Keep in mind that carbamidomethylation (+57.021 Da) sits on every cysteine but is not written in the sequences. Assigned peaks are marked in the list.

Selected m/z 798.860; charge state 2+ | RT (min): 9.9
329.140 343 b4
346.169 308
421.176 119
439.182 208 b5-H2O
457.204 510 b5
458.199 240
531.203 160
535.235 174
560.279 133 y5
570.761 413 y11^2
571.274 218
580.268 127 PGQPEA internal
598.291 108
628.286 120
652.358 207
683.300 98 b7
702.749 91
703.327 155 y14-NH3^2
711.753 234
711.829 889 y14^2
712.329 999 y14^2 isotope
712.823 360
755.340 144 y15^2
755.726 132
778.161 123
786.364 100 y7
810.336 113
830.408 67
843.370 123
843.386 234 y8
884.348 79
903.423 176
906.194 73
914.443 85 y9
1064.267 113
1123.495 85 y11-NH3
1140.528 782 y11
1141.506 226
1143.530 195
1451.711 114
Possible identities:
1) SSPGQPEAGPEGAQER (99%)
PTMs: none
Elemental formula: C64H101N21O27
Calculated monoisotopic mass: 1595.7176 Da
Share of listed intensity explained: 58%
Bonds covered: 8 of 15
Residues the ladder does not order: P3-G4, P6-E7, P10-E11, G12-R16

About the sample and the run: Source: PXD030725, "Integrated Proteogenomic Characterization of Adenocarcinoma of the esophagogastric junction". organism=Homo sapiens. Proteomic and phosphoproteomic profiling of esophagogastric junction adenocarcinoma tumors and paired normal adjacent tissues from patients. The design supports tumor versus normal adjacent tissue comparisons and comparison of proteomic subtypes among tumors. Conditions of this sample: material: esophagogastric junction tissue. Proteins were subjected to digestion with trypsin. Instrument for these spectra: autoflex.